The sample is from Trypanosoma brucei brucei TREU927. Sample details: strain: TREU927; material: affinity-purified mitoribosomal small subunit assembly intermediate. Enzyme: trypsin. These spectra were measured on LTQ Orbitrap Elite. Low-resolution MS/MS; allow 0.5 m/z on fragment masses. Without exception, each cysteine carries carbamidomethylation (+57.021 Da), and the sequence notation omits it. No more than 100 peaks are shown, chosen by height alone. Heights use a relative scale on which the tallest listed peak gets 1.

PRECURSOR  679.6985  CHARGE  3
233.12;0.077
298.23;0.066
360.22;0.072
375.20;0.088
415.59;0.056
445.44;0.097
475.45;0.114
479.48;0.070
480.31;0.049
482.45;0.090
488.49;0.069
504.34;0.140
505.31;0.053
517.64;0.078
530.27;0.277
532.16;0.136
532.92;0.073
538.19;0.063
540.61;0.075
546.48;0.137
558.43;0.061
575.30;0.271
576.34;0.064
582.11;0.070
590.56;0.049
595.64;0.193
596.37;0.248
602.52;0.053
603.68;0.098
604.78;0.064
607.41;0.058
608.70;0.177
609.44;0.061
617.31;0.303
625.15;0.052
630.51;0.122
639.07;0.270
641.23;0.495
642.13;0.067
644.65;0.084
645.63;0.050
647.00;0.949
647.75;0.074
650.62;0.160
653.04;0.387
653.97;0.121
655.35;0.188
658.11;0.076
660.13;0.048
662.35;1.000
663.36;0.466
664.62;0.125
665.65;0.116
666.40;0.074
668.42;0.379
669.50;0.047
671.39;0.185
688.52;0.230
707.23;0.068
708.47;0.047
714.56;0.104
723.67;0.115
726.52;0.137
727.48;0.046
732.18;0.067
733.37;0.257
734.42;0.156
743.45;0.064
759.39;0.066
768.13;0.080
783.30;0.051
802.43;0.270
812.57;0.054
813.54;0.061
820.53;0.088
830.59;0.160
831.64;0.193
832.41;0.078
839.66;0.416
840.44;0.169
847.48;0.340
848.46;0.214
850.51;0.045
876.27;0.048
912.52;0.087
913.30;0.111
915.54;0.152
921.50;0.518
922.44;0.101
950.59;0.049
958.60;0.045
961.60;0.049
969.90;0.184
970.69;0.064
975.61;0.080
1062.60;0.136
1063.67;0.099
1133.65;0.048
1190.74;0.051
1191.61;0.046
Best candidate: VPYPIHIELQNASAESIR
Probability correct: 99%
Modifications: none
Formula: C91H145N25O28
Calculated monoisotopic mass: 2036.0691 Da
Backbone bonds with an ion: 11 of 17
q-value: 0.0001
From protein: Large ribosomal subunit protein uL15/eL18 domain-containing protein (Tb05.6E7.1030, Q57U68)
Measured neutral mass: 2036.074 Da
Peak annotations: 360.22 is b3, 375.20 is y3, 475.45 is b8^2, 488.49 is y9^2, 504.34 is y4, 505.31 is y4+i, 532.16 is b9^2, 575.30 is y5, 576.34 is y5+i, 609.44 is y11^2, 647.00 is y17^3, 653.04 is b11^2, 662.35 is y6, 663.36 is y6+i, 688.52 is b12^2, 733.37 is y7, 802.43 is b7-H2O, 820.53 is b7, 839.66 is y15^2, 847.48 is y8, 848.46 is y8+i, 969.90 is y17^2, 975.61 is y9, 1062.60 is b9, 1063.67 is b9+i, 1190.74 is b10, 1191.61 is b10+i